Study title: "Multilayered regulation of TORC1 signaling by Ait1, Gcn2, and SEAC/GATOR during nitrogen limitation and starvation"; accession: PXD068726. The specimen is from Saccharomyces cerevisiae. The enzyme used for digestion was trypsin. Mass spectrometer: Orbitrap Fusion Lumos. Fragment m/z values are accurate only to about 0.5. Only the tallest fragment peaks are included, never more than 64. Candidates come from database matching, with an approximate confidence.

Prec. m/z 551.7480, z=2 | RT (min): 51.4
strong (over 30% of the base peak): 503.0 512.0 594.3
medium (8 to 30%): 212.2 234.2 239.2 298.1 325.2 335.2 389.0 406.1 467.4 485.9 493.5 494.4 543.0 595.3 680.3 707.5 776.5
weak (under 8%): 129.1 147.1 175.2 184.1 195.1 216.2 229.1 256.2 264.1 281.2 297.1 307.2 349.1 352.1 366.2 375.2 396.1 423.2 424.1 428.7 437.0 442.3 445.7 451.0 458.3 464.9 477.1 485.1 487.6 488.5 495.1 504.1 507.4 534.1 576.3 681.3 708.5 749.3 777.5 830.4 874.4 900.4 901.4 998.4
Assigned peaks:
147.1	y1 +K
234.2	y2 +S
335.2	y3 +T
406.1	y4 +A
594.3	y6 +TS
707.5	y7 +I
874.4	y8 +S[+79.9663]
229.1	b2 +NN
396.1	b3 +S[+79.9663]
129.1	y1-H2O
216.2	y2-H2O
576.3	y6-H2O
776.5	y8-H3PO4
389.0	y8-H3PO4²⁺
485.9	y9-H2O²⁺
212.2	b2-NH3
298.1	b3-H3PO4
680.3	b6-NH3
503.0	prec-H3PO4²⁺
543.0	prec-H2O²⁺
595.3	y6 13C
681.3	b6-NH3 13C
708.5	y7 13C
777.5	y8-H3PO4 13C
Proposed sequence: NNS[+79.9663]ITSATSK
Conf.: almost certain, 99%
Modified residues: phosphorylation on S3
Chemical formula: C40H72N13O21P
Calculated monoisotopic mass: 1101.4703 Da
Explained intensity: 54%
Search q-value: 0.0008
Stretches of unproven order: T5-S6